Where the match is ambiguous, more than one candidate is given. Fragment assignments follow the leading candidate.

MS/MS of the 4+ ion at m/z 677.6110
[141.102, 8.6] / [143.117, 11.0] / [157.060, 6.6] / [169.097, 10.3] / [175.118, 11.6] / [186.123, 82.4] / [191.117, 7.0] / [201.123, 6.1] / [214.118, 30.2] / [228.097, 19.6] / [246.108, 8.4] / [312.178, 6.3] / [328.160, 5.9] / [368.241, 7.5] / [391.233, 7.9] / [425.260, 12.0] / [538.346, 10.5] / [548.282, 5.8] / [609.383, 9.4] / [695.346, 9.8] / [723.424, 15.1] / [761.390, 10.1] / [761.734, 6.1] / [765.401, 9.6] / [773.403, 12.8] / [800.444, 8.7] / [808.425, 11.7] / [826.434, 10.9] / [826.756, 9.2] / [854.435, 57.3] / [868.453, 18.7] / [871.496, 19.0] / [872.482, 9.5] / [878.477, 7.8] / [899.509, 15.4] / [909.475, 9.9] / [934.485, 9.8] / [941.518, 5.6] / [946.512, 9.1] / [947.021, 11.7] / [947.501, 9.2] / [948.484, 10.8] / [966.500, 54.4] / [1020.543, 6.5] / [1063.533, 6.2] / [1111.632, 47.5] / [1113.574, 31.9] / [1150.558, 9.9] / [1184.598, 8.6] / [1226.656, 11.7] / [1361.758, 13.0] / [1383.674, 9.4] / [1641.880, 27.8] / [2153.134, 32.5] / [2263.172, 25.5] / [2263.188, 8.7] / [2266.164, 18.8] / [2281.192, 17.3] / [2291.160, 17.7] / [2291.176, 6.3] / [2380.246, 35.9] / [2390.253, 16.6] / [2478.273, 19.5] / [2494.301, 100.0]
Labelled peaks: 175.118 is y1 +R; 312.178 is y2 +H; 425.260 is y3 +I; 538.346 is y4 +L; 609.383 is y5 +A; 723.424 is y6 +N; 941.518 is y8 +AF; 1111.632 is y10 +GL; 1226.656 is y11 +D; 1641.880 is y14 +SWK(me); 946.512 is y16^2 +HI; 2153.134 is y18 +NF; 2281.192 is y19 +Q; 2380.246 is y20 +V; 2494.301 is y21 +N; 214.118 is b2 +NV; 328.160 is b3 +N; 761.734 is b20^3; 2263.188 is y19-H2O; 186.123 is a2; 201.123 is int(IS); 947.021 is y16^2+i
Suggested sequence: NVNVQNFHISWK(me)DGLAFNALIHR
Probability correct: 0.80

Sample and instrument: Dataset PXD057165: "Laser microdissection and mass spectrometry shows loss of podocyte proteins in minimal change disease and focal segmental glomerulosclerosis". The biological material was derived from Homo sapiens. Observational proteomic study comparing podocyte proteins in laser-microdissected glomeruli from kidney biopsies of adults with minimal change disease and primary focal segmental glomerulosclerosis against membranous nephropathy (proteinuric control) and time-zero kidney transplant biopsies (nonproteinuric control). Each case was processed and analysed separately by label-free LC-MS/MS. Recorded for this sample: material: kidney glomeruli (laser-microdissected, FFPE biopsy); clinical group: membranous nephropathy. Digest: trypsin. Recorded on Q Exactive.